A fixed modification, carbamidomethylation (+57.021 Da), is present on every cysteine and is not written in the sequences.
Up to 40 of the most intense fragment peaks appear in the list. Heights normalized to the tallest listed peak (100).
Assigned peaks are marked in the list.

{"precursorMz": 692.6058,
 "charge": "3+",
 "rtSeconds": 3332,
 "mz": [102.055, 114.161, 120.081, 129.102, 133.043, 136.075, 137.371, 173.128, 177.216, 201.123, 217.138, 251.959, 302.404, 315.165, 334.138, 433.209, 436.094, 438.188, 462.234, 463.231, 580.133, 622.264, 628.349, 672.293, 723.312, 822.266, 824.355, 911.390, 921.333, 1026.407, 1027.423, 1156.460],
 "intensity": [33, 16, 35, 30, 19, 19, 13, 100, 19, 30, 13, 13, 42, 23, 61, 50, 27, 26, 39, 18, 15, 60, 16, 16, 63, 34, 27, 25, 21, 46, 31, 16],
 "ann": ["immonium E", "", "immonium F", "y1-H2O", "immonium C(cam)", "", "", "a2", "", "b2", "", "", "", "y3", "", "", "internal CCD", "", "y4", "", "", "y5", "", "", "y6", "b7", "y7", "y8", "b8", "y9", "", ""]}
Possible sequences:
1) SLGECCDVEDSTTCFN[-17.0265]AK | likely

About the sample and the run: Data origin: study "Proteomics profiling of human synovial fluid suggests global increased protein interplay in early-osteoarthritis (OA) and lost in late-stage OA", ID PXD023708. The sample material stems from Homo sapiens. The sample: material: synovial fluid; clinical group: knee osteoarthritis. Protease for the digest: trypsin. The measurements used Q Exactive HF-X as the mass spectrometer and HCD for fragmentation.